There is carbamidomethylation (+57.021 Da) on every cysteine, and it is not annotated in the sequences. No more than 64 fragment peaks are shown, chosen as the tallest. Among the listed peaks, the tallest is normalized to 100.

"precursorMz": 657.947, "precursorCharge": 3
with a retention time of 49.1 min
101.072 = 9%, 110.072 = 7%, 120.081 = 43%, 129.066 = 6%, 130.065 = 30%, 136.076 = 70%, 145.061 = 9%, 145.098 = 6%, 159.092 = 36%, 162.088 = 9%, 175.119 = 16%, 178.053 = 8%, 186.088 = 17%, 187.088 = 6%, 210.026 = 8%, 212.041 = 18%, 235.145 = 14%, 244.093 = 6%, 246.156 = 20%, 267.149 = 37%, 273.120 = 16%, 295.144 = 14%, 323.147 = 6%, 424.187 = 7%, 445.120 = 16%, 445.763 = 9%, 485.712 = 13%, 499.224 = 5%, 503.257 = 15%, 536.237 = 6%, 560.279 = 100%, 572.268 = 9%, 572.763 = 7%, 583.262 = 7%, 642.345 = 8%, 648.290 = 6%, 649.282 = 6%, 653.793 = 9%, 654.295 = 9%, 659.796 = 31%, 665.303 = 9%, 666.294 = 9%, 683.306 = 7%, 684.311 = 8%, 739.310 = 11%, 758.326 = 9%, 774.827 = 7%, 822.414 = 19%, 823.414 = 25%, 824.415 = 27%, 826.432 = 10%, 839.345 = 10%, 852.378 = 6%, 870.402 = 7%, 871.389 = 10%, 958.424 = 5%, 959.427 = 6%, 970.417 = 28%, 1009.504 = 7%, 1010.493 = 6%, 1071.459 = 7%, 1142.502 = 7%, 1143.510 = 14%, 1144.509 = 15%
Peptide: FFEAYNETPDGTQCHR
Confidence: fairly high, 90%
Alternatives: none in contention
Elemental formula: C85H118N24O29S | Explained intensity: 32% | Bond coverage: 7 of 15 | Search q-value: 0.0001 | From protein: NADH dehydrogenase [ubiquinone] 1 alpha subcomplex subunit 11 (Ndufa11, Q80W89) | Protein's organism: Rattus norvegicus | Observed mass: 1970.819 Da | Order not shown by the fragments: Y5-E7, P9-D10, G11-H15
Peak identities:
ion	m/z
y1	175.119
y6	758.326
y8	970.417
y8(2+)	485.712
y9	1071.459
y9(2+)	536.237
y12(2+)	739.310
y13(2+)	774.827
y14(2+)	839.345
b2	295.144
b3	424.187
y5-H2O	683.306
a2	267.149
Imm-Q	101.072
Imm-H	110.072
Imm-F	120.081
Imm-Y	136.076

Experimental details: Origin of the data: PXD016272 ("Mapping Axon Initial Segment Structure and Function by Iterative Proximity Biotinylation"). Taxon: Rattus norvegicus. The study maps the proteome of the neuronal axon initial segment by proximity biotinylation in cultured rat hippocampal neurons. BirA* was fused to NF186, Ndel1 or Trim46 to target membrane, cytosolic and microtubule compartments, with a non-targeted mutant (NF186 lacking FIGQY) or a reversed fusion orientation as comparison. Biotinylated proteins were captured on streptavidin and quantified by spectral counts. Sample conditions: strain: Sprague-Dawley; material: primary hippocampal neurons; extract: streptavidin pull-down of biotinylated proteins. Protease used: trypsin. Note that fragmentation was by HCD.